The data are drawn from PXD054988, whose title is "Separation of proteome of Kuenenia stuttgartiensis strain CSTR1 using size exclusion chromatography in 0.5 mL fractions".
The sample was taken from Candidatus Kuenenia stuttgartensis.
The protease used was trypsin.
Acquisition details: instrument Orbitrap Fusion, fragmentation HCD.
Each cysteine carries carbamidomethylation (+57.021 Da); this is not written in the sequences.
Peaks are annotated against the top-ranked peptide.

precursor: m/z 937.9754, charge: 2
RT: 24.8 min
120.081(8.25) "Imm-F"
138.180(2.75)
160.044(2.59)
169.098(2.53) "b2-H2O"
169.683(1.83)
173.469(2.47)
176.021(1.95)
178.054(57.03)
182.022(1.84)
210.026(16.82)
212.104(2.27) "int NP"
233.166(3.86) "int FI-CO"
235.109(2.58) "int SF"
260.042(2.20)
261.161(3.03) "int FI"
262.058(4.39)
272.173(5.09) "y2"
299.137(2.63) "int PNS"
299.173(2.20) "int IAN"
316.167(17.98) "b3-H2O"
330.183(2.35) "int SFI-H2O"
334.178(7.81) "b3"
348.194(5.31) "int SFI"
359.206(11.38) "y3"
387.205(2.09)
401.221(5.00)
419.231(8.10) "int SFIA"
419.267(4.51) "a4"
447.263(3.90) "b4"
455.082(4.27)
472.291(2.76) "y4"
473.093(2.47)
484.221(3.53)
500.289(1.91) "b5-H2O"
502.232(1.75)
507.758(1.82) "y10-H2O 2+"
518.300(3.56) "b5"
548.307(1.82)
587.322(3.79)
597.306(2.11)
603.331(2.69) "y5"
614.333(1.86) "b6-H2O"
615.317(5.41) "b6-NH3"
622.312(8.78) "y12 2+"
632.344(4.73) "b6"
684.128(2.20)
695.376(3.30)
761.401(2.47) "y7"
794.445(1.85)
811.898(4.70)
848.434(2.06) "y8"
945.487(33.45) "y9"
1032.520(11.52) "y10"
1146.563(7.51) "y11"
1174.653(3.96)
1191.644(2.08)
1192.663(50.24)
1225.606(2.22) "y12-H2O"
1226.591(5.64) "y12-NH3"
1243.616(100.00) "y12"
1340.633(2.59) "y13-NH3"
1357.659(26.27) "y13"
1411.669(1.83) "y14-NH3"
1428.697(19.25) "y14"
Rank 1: VSFIANPNSPSGTMISPR, probability 99%
Modified residues: none
Chemical formula: C81H131N23O26S
Calculated mass: 1873.9356 Da
Error: +0.3 ppm
Share of listed intensity explained: 64%
Backbone bonds with an ion: 13 of 17
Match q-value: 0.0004
From protein: Histidinol-phosphate aminotransferase (hisC, A0A2C9CC12)
Location: 146-163
Species: Kuenenia stuttgartiensis
Neutral mass: 1873.936 Da